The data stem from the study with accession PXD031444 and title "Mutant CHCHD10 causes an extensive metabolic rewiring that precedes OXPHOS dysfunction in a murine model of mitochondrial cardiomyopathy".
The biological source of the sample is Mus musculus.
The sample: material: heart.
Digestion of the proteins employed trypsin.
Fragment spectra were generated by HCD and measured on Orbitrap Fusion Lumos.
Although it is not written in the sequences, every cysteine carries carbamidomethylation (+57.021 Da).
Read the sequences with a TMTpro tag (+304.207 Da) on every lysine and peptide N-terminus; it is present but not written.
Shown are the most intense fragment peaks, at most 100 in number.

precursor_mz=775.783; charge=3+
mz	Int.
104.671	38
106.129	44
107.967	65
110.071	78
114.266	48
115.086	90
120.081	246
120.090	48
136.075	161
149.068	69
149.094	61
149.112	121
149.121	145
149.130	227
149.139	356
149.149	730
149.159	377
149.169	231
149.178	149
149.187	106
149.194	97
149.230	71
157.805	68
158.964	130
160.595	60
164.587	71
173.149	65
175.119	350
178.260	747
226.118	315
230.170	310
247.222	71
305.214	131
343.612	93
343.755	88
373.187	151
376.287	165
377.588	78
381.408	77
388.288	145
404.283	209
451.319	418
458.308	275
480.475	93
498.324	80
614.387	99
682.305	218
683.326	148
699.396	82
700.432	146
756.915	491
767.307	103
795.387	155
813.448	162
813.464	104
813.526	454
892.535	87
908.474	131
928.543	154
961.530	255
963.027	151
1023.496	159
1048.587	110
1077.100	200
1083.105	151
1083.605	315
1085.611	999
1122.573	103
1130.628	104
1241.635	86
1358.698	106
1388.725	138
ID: VTKEEW(ox)DIIEGLIR (very likely)
Modifications: oxidation on W6
Formula: C93[13C]14H175N21[15N]4O31
Share of listed intensity explained: 25%
Bond coverage: 9 of 13
Protein match: 2,4-dienoyl-CoA reductase [(3E)-enoyl-CoA-producing], mitochondrial (Decr1, Q9CQ62)
Position in protein: 317-330
Taxon: Mus musculus
Precursor neutral mass: 2324.327 Da
Order not fixed by the main ion series: T2-K3, I9-E10
Fragment matches: 175.12 (y1), 305.21 (cleaved tag), 376.29 (a1), 404.28 (b1), 458.31 (y4), 699.40 (b6 2+), 700.43 (y6), 756.92 (b7 2+), 813.45 (b8 2+), 813.53 (y7), 928.54 (y8), 961.53 (y13 2+), 963.03 (b11 2+), 1130.63 (y9), 1241.64 (y10-H2O), 1388.73 (y11)